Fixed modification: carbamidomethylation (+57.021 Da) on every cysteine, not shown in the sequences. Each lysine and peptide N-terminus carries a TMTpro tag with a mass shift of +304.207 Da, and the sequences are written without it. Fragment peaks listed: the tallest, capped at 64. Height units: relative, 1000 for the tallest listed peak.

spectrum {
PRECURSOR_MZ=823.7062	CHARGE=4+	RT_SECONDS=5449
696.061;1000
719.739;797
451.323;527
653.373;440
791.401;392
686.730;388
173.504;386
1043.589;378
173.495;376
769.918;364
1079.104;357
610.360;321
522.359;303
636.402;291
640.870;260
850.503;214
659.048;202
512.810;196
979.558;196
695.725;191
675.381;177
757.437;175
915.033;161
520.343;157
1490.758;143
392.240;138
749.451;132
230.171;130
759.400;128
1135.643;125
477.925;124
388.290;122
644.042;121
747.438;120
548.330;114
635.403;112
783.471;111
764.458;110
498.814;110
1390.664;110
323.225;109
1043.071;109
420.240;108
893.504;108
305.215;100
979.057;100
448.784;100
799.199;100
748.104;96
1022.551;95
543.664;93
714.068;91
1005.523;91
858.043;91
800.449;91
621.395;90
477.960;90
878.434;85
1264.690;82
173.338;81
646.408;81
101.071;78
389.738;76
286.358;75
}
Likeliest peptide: KKEENSAEEQALEEQNAK
Reliability: 90%
Theoretical neutral mass: 3290.8100 Da; Matched intensity: 49%; Bonds covered: 11 of 17; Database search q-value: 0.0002; From protein: Something about silencing protein 10 (Utp3, Q9JI13); Organism: Mus musculus; Precursor neutral mass: 3290.796 Da; Residues the ladder does not order: K1-S6, A7-E8
Ions assigned: Q immonium = 101.07; cleaved tag = 305.22; y1 = 451.32; y2 = 522.36; b6^3+ = 543.66; b8^3+ = 610.36; y3 = 636.40; b9^3+ = 653.37; b10^3+ = 696.06; b11^3+ = 719.74; y4-NH3 = 747.44; b12^3+ = 757.44; y4 = 764.46; b13^3+ = 800.45; y5 = 893.50; b8^2+ = 915.03; b9^2+ = 979.56; y6-NH3 = 1005.52; y6 = 1022.55; b10^2+ = 1043.59; b11^2+ = 1079.10; y7 = 1135.64; b14^2+ = 1264.69

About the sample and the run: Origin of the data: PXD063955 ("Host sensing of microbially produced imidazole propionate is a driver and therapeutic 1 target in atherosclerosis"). Origin (species): Mus musculus. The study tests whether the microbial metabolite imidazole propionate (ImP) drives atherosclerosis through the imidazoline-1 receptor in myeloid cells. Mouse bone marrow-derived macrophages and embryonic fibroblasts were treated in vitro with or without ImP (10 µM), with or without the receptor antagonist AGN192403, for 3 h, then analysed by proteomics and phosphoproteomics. Enzyme used for proteolysis: trypsin. The instrument was Orbitrap Fusion, and the fragmentation method was HCD.